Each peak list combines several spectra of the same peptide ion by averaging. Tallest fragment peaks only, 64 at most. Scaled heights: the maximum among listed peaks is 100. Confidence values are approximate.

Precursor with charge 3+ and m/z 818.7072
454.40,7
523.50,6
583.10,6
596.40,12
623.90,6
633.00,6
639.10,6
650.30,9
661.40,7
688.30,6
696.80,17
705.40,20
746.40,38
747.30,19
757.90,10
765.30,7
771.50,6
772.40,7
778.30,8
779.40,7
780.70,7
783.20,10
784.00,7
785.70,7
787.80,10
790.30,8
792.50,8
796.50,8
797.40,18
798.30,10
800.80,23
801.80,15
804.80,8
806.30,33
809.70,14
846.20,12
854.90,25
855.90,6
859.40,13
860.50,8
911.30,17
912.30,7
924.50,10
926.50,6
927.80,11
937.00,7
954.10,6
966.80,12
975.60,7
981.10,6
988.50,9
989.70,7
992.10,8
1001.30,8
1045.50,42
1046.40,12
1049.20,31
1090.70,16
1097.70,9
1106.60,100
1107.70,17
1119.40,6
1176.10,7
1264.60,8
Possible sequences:
- NQDFQDDM(ox)HYVWLYEPLPK [very high]
Elemental formula: C113H156N26O34S; Calculated mass: 2453.0998 Da; Bonds covered: 9 of 18; From protein: Translocation protein sec62 (sec62, O13787); Protein's organism: Schizosaccharomyces pombe; Order not shown by the fragments: N1-Q2, M8-V11, Y14-E15, P16-K19
Peaks accounted for: 454.40 = y4 | 705.40 = b11^2+ | 746.40 = y6 | 747.30 = y6 iso1 | 796.50 = y12^2+ | 854.90 = b13^2+ | 859.40 = y7 | 860.50 = y7 iso1 | 911.30 = y14^2+ | 975.60 = y15^2+ | 1001.30 = b15^2+ | 1045.50 = y8 | 1046.40 = y8 iso1 | 1049.20 = y16^2+ | 1106.60 = y17^2+

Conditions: The origin of the sample is Schizosaccharomyces pombe. Precursor fragmentation: CID. MS2 resolution: low (0.5 m/z tolerance).